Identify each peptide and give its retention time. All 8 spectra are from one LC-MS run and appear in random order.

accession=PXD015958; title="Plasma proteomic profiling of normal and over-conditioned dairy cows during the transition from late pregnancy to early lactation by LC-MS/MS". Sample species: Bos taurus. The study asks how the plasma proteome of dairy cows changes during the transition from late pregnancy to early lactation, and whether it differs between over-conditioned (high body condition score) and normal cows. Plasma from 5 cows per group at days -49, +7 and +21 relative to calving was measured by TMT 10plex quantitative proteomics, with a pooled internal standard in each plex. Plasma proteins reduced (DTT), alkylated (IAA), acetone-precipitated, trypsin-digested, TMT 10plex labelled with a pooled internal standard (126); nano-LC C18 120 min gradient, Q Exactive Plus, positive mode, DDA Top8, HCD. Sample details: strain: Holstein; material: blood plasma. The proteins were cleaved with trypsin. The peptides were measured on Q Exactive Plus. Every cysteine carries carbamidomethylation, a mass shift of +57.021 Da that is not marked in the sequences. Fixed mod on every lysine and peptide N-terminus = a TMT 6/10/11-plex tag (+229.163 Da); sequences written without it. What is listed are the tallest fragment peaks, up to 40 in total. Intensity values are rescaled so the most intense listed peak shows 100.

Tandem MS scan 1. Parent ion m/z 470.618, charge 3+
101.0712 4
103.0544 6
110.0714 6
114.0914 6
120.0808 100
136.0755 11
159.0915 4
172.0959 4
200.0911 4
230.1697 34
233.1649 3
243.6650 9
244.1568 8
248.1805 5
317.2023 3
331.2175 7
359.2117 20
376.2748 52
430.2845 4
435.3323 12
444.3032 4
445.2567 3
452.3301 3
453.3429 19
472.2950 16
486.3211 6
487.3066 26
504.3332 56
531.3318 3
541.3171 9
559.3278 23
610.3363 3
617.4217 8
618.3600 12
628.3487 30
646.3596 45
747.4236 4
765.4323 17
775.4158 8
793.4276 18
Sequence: ELSSFIQK
Conf.: 99%
Labelled peaks: {"101.0712": "immonium Q", "120.0808": "immonium F", "230.1697": "whole tag", "244.1568": "y2-NH3 2+", "331.2175": "a1", "359.2117": "b1", "376.2748": "y1", "444.3032": "a2", "472.2950": "b2", "486.3211": "y2-H2O", "487.3066": "y2-NH3", "504.3332": "y2", "531.3318": "a3", "541.3171": "b3-H2O", "559.3278": "b3", "617.4217": "y3", "618.3600": "a4", "628.3487": "b4-H2O", "646.3596": "b4", "765.4323": "a5", "775.4158": "b5-H2O", "793.4276": "b5"}
RT: 75.2 min

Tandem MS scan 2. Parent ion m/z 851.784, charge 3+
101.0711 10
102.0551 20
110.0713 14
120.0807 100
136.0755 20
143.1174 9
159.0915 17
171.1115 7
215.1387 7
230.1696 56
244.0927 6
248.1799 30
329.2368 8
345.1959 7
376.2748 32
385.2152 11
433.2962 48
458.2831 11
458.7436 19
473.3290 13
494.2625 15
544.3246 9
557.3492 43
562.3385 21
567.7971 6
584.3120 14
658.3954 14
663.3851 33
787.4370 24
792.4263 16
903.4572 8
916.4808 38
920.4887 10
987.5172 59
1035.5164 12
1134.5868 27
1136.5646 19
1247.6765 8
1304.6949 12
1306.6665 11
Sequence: DLVTEEAFLGITDQETEGK
Conf.: 99%
Labelled peaks: {"101.0711": "immonium Q", "102.0551": "immonium E", "120.0807": "immonium F", "143.1174": "int LG-CO", "171.1115": "int LG", "215.1387": "int IT", "230.1696": "whole tag", "244.0927": "int DQ", "345.1959": "b1", "376.2748": "y1", "433.2962": "y2", "458.2831": "b2", "544.3246": "y3-H2O", "557.3492": "b3", "562.3385": "y3", "658.3954": "b4", "663.3851": "y4", "787.4370": "b5", "792.4263": "y5", "903.4572": "y6-NH3", "916.4808": "b6", "920.4887": "y6", "987.5172": "b7", "1035.5164": "y7", "1134.5868": "b8", "1136.5646": "y8", "1247.6765": "b9", "1304.6949": "b10", "1306.6665": "y10"}
RT: 94.9 min

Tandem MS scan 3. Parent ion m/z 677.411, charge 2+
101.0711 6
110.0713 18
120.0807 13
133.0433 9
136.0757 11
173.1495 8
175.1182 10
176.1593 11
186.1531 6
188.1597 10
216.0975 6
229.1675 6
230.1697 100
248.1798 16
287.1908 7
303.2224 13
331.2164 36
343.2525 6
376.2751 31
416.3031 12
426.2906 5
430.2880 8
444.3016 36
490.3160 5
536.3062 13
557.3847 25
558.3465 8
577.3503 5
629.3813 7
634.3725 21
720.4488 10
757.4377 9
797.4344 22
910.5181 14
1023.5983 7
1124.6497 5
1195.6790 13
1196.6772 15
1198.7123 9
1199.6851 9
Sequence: TIIYGNSK
Conf.: 98%
Labelled peaks: {"136.0757": "immonium Y", "230.1697": "whole tag", "303.2224": "a1", "331.2164": "b1", "376.2751": "y1", "416.3031": "a2", "426.2906": "b2-H2O", "444.3016": "b2", "557.3847": "b3", "577.3503": "y3", "634.3725": "y4", "720.4488": "b4", "797.4344": "y5", "910.5181": "y6", "1023.5983": "y7"}
RT: 58.4 min

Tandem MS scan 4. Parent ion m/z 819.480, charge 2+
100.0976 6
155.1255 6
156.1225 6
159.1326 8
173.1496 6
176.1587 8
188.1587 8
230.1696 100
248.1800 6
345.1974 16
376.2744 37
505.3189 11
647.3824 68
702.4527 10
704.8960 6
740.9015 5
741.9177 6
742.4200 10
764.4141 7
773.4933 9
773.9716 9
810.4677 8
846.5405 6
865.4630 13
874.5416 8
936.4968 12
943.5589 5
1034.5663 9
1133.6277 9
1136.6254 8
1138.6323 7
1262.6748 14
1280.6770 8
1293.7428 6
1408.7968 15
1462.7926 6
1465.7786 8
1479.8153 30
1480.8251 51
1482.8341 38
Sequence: DKATCVEK
Conf.: 99%
Labelled peaks: {"230.1696": "whole tag", "345.1974": "b1", "376.2744": "y1", "505.3189": "y2", "647.3824": "y7 2+", "702.4527": "b2", "764.4141": "y4", "773.4933": "b3", "810.4677": "precursor-H2O 2+", "846.5405": "a4", "865.4630": "y5", "874.5416": "b4", "936.4968": "y6", "1034.5663": "b5", "1133.6277": "b6", "1262.6748": "b7", "1293.7428": "y7"}
RT: 43.5 min

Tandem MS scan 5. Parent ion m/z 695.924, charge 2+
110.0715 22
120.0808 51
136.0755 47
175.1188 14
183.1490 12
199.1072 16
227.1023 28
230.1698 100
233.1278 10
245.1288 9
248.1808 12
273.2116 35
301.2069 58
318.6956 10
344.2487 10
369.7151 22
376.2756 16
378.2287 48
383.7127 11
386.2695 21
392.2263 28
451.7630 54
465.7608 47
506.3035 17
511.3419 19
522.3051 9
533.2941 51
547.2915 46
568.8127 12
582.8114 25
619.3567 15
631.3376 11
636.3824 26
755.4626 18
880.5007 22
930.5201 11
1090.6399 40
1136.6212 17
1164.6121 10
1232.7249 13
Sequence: APLPFPPPGLR
Conf.: 99%
Labelled peaks: {"120.0808": "immonium F", "175.1188": "y1", "230.1698": "whole tag", "273.2116": "a1", "301.2069": "b1", "318.6956": "y6 2+", "383.7127": "y7-NH3 2+", "392.2263": "y7 2+", "511.3419": "b3", "522.3051": "y5-NH3", "619.3567": "y6-NH3", "636.3824": "y6", "755.4626": "b5", "880.5007": "y8", "1090.6399": "y10"}
RT: 82.8 min

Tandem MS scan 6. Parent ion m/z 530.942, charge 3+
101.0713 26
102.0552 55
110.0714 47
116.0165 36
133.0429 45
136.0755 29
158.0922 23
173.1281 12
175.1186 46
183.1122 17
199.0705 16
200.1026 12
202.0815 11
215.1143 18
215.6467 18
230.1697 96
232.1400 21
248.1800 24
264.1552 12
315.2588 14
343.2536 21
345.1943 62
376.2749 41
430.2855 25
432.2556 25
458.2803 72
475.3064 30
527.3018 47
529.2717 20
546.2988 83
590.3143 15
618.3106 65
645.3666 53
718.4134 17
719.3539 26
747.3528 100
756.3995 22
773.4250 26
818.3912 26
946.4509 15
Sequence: DICEAQVNSLGR
Conf.: 99%
Labelled peaks: {"101.0713": "immonium Q", "102.0552": "immonium E", "133.0429": "immonium C(cam)", "158.0922": "y1-NH3", "175.1186": "y1", "200.1026": "int AQ", "202.0815": "int NS", "215.1143": "y2-NH3", "230.1697": "whole tag", "232.1400": "y2", "345.1943": "b1", "430.2855": "a2", "432.2556": "y4", "458.2803": "b2", "529.2717": "y5-NH3", "546.2988": "y5", "590.3143": "a3", "618.3106": "b3", "645.3666": "y6", "719.3539": "a4", "747.3528": "b4", "756.3995": "y7-NH3", "773.4250": "y7", "818.3912": "b5", "946.4509": "b6"}
RT: 59.6 min

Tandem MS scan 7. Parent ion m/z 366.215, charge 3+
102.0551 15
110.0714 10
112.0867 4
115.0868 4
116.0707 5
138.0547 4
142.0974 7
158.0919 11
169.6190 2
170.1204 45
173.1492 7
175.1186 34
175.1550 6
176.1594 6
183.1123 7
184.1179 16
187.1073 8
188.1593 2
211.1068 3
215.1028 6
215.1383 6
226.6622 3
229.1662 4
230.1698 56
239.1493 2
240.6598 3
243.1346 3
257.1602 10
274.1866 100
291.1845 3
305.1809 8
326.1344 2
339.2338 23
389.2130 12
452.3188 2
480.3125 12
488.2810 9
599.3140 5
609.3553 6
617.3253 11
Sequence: HLEVDVR
Conf.: 99%
Labelled peaks: {"102.0551": "immonium E", "110.0714": "immonium H", "112.0867": "immonium R-NH3", "158.0919": "y1-NH3", "175.1186": "y1", "184.1179": "b1 2+", "187.1073": "int VD-CO", "215.1028": "int VD", "215.1383": "int LE-CO", "230.1698": "whole tag", "240.6598": "b2 2+", "243.1346": "int LE", "257.1602": "y2-NH3", "274.1866": "y2", "305.1809": "b3 2+", "339.2338": "a1", "389.2130": "y3", "452.3188": "a2", "480.3125": "b2", "488.2810": "y4", "599.3140": "y5-H2O", "609.3553": "b3", "617.3253": "y5"}
RT: 46.0 min

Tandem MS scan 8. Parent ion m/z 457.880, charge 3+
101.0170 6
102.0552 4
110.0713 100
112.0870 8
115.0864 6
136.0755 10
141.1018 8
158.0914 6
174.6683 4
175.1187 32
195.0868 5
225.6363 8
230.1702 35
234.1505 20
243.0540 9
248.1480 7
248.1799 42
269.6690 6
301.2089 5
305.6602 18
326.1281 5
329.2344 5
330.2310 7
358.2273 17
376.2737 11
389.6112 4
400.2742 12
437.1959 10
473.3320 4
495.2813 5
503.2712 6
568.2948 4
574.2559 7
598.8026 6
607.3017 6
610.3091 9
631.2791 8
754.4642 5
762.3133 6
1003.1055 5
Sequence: QHDMGHMMR
Conf.: 99%
Labelled peaks: {"110.0713": "immonium H", "112.0870": "immonium R-NH3", "158.0914": "y1-NH3", "175.1187": "y1", "195.0868": "int GH", "230.1702": "whole tag", "248.1480": "b2 2+", "305.6602": "b3 2+", "326.1281": "int MGH", "330.2310": "a1", "358.2273": "b1", "437.1959": "y3", "495.2813": "b2", "574.2559": "y4", "610.3091": "b3", "631.2791": "y5", "762.3133": "y6"}
RT: 33.6 min